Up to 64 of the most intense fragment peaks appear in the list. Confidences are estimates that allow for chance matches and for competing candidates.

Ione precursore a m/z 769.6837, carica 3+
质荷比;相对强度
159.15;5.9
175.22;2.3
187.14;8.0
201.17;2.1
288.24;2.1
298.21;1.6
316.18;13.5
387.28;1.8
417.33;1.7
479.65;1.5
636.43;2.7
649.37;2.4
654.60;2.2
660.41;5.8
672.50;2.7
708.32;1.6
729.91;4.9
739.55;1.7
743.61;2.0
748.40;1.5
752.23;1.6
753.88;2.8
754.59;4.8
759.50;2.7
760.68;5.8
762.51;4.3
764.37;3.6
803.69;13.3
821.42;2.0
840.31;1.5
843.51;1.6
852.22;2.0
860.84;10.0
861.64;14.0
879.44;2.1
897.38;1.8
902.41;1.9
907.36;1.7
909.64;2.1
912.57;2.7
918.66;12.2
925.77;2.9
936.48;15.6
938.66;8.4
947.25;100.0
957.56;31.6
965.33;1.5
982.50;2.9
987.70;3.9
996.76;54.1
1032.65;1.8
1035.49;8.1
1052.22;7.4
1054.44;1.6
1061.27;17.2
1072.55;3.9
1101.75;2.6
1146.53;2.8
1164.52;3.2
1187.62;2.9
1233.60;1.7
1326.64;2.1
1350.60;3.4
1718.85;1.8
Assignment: DAEVGDDVYRDDPTVNELER [0.99]
Mods: none
Molecular formula: C95H147N27O40
Calculated mass: 2306.0299 Da
Mass error: -0.3 ppm
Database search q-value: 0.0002
Stretches of unproven order: D1-A2, P13-T14, N16-E17, L18-E19
Marked peaks:
  159.15 a2
  175.22 y1
  187.14 b2
  288.24 a3
  316.18 b3
  417.33 y3
  660.41 y5
  672.50 y11^2+
  753.88 y12^2+
  759.50 y6
  803.69 y13^2+
  860.84 y14^2+
  909.64 y15-H2O^2+
  918.66 y15^2+
  936.48 a9
  938.66 y16-NH3^2+
  947.25 y16^2+
  957.56 y8
  987.70 y17-H2O^2+
  996.76 y17^2+
  1052.22 y18-H2O^2+
  1061.27 y18^2+
  1072.55 y9
  1187.62 y10
  1326.64 y11-NH3
  1350.60 b12

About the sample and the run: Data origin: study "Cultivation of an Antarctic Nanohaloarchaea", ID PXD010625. Digested with trypsin. Note that the instrument was Orbitrap Fusion Lumos. Fragment m/z values are accurate only to about 0.5.